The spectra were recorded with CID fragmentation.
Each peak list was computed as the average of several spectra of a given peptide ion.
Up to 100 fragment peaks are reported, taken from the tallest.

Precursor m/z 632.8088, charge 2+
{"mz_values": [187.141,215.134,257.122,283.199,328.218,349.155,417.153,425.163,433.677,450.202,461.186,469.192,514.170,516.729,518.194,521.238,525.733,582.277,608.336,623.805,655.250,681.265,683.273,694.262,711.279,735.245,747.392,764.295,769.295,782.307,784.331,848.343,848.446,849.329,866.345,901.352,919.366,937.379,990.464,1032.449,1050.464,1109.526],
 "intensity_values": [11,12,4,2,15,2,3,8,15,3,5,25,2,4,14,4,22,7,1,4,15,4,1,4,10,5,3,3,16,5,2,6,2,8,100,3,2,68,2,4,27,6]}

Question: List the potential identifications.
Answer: TLIAPNHTC[Carbamidomethyl]TH (confident)

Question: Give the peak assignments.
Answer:
a2 187.141
b2 215.134
y2 257.122
b3 328.218
internal PNH 349.155
y3 417.153
y7-NH3^2 425.163
y7^2 433.677
internal PNHT 450.202
y8^2 469.192
y9-H2O^2 516.729
y4 518.194
y9^2 525.733
y10^2 582.277
y5 655.250
internal PNHTC[Carbamidomethyl]T 711.279
b7 747.392
y6 769.295
y7-H2O 848.343
b8 848.446
y7-NH3 849.329
y7 866.345
y8-H2O 919.366
y8 937.379
b9-H2O 990.464
y9-H2O 1032.449
y9 1050.464
b10 1109.526

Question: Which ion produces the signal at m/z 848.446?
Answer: Ion b8 is the peak at m/z 848.446: the first 8 residues (TLIAPNHT), charge 1+.

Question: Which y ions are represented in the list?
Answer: y2, y3, y4, y5, y6, y7, y8, y9 and y10.